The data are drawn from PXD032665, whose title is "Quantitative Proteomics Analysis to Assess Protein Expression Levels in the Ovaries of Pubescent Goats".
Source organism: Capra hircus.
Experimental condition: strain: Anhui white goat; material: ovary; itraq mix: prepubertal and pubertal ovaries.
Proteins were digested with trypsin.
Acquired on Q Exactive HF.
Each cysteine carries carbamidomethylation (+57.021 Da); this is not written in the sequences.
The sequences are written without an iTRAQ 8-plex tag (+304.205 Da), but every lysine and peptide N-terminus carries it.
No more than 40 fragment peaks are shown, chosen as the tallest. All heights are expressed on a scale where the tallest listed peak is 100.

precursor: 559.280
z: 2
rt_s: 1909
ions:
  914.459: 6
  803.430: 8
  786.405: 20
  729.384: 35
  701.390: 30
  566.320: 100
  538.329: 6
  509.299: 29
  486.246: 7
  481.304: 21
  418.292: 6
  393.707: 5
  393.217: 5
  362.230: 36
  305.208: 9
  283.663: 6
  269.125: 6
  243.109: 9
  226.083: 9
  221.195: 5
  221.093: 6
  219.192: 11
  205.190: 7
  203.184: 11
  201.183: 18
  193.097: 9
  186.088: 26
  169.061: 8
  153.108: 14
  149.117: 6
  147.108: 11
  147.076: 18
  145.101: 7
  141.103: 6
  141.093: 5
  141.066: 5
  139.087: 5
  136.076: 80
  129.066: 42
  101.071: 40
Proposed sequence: GFGYGQGAG, 0.99
Explained intensity: 75% | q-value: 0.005 | Observed mass: 1116.545 Da | Termini: one end was not made by the enzyme
Assigned peaks: 147.076 [y(2)]; 362.230 [b(1)]; 509.299 [b(2)]; 566.320 [b(3)]; 729.384 [b(4)]; 786.405 [b(5)]; 914.459 [b(6)]; 129.066 [y(2)-H2O]; 186.088 [y(3)-H2O]; 481.304 [a(2)]; 538.329 [a(3)]; 701.390 [a(4)]; 193.097 [GY-CO internal]; 221.093 [GY internal]; 243.109 [GQG internal]; 101.071 [immonium Q]; 136.076 [immonium Y]; 305.208 [tag ion]